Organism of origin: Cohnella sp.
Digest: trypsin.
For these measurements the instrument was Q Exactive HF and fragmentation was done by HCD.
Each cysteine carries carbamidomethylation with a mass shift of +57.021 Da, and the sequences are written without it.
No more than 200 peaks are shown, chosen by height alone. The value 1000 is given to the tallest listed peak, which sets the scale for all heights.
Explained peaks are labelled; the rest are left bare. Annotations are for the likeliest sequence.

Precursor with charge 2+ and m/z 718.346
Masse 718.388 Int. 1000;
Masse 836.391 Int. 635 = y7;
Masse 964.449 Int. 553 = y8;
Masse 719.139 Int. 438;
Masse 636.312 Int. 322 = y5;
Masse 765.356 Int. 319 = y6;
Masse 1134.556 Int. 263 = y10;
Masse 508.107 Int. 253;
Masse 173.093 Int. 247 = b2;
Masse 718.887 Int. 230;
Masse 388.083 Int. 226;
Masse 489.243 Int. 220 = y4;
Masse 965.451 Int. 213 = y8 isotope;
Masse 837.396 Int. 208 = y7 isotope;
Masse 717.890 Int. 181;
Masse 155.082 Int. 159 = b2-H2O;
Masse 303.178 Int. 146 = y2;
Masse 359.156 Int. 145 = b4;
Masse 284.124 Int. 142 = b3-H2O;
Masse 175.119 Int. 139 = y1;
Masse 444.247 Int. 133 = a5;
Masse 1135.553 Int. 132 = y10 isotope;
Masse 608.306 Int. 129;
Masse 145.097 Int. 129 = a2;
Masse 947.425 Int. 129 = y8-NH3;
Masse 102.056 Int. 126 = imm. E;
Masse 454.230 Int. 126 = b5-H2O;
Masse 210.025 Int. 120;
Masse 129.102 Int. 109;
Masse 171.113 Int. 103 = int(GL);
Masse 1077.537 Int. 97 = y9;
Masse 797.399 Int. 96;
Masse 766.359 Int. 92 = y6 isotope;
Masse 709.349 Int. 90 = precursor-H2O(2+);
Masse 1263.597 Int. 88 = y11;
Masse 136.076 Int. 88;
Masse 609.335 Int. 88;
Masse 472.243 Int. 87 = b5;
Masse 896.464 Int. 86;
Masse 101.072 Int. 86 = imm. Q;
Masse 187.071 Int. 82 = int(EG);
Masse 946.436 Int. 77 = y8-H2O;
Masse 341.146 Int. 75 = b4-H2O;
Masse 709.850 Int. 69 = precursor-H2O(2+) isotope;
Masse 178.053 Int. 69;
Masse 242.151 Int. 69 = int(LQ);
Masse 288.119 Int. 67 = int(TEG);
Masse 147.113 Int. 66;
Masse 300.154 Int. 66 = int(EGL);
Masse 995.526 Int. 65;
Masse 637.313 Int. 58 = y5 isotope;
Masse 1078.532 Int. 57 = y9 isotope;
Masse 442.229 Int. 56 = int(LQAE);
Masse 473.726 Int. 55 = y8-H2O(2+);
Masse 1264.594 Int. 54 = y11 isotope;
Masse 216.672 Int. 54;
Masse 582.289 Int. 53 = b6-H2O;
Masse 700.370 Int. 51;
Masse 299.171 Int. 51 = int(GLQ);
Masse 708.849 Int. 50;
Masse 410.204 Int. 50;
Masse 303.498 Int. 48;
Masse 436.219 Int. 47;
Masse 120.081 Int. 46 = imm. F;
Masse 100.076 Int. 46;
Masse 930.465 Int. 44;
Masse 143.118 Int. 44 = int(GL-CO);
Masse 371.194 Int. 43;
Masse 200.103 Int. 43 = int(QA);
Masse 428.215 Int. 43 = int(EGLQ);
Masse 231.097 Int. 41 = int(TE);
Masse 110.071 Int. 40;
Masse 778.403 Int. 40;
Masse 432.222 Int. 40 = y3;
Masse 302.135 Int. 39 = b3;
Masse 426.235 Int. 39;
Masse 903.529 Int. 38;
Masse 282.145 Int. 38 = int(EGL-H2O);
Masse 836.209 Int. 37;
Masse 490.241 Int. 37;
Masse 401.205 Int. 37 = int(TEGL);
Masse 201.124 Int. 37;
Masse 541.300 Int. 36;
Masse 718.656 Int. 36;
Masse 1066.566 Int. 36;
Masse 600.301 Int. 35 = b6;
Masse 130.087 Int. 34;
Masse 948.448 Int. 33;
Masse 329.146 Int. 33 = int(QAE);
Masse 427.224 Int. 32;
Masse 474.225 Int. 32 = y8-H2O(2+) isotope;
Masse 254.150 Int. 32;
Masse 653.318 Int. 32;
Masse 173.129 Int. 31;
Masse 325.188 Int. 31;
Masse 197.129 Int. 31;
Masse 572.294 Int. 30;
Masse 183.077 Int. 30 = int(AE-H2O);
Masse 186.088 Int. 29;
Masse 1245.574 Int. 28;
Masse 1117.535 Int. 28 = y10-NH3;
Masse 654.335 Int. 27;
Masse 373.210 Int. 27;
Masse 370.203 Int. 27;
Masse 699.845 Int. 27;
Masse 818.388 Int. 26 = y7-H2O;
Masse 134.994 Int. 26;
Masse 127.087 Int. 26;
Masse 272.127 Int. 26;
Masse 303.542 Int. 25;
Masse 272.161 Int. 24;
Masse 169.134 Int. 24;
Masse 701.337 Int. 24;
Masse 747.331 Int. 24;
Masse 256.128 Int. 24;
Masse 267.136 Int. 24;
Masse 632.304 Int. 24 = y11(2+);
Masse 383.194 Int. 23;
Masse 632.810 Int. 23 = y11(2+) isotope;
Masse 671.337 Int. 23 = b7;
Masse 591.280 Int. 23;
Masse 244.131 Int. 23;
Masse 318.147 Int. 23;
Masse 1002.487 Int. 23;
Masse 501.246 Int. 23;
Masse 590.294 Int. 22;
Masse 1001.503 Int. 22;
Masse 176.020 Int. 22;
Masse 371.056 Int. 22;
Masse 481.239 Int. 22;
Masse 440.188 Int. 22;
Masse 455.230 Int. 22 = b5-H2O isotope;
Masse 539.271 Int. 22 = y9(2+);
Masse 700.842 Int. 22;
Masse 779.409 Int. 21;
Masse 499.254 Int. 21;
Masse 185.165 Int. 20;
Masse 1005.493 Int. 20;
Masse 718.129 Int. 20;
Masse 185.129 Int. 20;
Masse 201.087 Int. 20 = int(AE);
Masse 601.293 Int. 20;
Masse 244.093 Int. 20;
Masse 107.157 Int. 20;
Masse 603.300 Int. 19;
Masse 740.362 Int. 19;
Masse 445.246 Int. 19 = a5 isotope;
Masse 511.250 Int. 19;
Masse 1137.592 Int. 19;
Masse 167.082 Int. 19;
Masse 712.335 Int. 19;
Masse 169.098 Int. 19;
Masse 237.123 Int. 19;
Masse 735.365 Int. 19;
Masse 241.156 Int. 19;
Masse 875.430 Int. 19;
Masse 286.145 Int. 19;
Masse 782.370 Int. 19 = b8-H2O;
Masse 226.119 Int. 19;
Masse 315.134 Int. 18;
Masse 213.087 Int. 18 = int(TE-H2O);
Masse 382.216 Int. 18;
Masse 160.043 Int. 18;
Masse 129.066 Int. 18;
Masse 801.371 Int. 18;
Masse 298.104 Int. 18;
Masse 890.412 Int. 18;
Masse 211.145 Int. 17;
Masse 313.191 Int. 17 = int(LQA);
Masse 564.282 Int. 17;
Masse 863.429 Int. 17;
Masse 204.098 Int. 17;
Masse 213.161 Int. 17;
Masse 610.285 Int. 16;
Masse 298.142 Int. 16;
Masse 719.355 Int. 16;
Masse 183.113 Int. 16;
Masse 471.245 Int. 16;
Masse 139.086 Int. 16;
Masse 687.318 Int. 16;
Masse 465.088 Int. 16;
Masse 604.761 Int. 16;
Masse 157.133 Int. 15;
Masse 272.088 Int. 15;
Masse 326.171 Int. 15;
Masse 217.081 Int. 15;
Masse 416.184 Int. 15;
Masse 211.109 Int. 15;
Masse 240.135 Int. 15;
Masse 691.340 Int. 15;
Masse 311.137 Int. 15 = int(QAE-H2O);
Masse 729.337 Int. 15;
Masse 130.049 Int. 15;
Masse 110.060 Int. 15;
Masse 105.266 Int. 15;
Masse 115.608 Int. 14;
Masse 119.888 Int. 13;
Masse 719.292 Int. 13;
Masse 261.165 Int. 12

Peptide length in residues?
It contains 13 residues.

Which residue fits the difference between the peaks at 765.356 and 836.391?
Measured gap 71.035 versus residue mass 71.037: a match to alanine (A).

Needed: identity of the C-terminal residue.
Arginine (R).

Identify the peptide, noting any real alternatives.
ATEGLQAEFGEQR [0.99]

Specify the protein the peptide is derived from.
Alpha-ketoacid dehydrogenase subunit beta (KB449_11985, A0ABT6TFT4, Cohnella hashimotonis), residues 40 to 52.